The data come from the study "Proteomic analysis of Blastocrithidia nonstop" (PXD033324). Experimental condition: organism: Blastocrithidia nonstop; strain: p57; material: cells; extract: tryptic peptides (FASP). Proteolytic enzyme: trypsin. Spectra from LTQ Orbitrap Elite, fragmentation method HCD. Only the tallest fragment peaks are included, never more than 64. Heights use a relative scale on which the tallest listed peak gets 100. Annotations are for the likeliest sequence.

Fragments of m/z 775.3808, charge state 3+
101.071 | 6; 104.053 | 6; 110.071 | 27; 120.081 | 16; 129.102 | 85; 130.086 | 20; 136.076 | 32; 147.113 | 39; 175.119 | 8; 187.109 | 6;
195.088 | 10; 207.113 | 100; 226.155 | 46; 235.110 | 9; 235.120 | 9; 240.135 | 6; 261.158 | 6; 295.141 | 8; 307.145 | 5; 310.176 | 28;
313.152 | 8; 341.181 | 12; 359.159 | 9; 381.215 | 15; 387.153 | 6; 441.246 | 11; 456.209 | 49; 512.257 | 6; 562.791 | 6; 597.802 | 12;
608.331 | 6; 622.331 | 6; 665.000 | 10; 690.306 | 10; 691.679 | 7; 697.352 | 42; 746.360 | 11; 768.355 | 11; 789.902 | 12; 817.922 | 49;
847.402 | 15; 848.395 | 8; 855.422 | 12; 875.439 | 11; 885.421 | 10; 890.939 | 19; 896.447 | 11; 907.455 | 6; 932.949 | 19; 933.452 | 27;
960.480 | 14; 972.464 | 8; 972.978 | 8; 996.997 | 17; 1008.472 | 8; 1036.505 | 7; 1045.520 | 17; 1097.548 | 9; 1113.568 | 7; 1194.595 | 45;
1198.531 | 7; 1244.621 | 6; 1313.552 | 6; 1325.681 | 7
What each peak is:
ion	m/z
a2	207.113
y1-H2O	129.102
y14++	817.922
int. PKDD	456.209
int. PK	226.155
y10	1194.595
y18+++	697.352
y1	147.113
imm(Y)	136.076
y2	310.176
imm(H)	110.071
y16++ iso1	933.452
y1-NH3	130.086
y16++	932.949
y17++	996.997
y18++	1045.520
imm(F)	120.081
y3	381.215
y7	847.402
y8	960.480
y10++	597.802
int. PKD	341.181
b14++	789.902
y6	746.360
int. PSQK	441.246
y15++	875.439
y17+++	665.000
b6	690.306
b2	235.110
y9	1097.548
int. KDD	359.159
int. PH	235.120
b17++	972.464
int. PSQ	313.152
int. PSQ-H2O	295.141
y18-H2O++	1036.505
imm(M)	104.053
y4	512.257
imm(Q)	101.071
Best match: SFPKDDPSQKPHLTSFMAYK, almost certain
PTMs: none; Calculated mass: 2323.1307 Da; Precursor mass error: -4.4 ppm; Bonds covered: 14 of 19; Measured neutral mass: 2323.121 Da